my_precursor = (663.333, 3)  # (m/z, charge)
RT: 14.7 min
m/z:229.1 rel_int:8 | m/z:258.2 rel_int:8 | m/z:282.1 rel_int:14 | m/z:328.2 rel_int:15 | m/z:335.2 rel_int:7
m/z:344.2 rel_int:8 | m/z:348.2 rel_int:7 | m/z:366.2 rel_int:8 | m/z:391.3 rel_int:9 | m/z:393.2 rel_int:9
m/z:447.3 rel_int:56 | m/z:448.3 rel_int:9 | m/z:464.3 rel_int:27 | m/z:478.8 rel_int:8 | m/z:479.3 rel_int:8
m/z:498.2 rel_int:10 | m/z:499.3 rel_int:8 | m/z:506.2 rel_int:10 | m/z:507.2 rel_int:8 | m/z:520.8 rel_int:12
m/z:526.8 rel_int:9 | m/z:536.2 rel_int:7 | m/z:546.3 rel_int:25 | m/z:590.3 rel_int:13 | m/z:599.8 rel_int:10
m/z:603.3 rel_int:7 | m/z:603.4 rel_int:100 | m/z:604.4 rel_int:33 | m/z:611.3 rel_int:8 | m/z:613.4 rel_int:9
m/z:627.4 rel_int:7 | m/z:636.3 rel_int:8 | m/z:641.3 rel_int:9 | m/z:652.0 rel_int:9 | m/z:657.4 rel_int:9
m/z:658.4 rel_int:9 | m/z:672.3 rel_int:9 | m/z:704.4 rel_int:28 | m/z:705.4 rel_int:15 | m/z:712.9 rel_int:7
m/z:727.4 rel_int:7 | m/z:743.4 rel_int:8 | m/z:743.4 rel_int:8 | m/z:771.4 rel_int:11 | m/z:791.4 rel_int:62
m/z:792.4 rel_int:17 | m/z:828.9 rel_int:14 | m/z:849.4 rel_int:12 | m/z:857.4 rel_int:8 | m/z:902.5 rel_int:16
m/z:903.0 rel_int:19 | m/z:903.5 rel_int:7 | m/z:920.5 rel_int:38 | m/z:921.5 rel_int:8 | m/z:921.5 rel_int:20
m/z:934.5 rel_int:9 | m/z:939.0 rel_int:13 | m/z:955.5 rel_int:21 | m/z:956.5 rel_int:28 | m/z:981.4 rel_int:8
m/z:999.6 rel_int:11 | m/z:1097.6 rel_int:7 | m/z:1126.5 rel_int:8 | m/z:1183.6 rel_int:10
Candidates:
#1 IAFDTHGNVIESTGVGSQR [very high]
Modified residues: none; Molecular formula: C84H134N26O30; Monoisotopic mass: 1986.9759 Da; Explained intensity: 48%; Bond coverage: 7 of 18; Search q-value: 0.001; Taxon: Saccharomyces cerevisiae; Observed mass: 1986.977 Da; Termini: one end was not made by the enzyme; Order not shown by the fragments: I1-F3, D4-V9, V15-R19
Assignments:
447.3,y4 or b4
546.3,y5
590.3,b11-H2O^2+
603.4,y6
604.4,y6 isotope
704.4,y7
705.4,y7 isotope
771.4,y15^2+ or b15^2+
791.4,y8
792.4,y8 isotope
828.9,y16^2+
902.5,y17^2+ or y9-H2O
920.5,y9
921.5,y9 isotope
955.5,b9

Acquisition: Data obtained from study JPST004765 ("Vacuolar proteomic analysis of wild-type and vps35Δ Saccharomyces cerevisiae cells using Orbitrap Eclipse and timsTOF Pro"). The origin of the sample is Saccharomyces cerevisiae. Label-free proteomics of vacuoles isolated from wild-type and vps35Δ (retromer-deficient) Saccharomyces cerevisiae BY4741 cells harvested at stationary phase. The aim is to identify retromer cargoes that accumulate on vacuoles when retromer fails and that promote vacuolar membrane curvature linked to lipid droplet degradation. Digestion: trypsin. Low-resolution MS/MS; allow 0.5 m/z on fragment masses.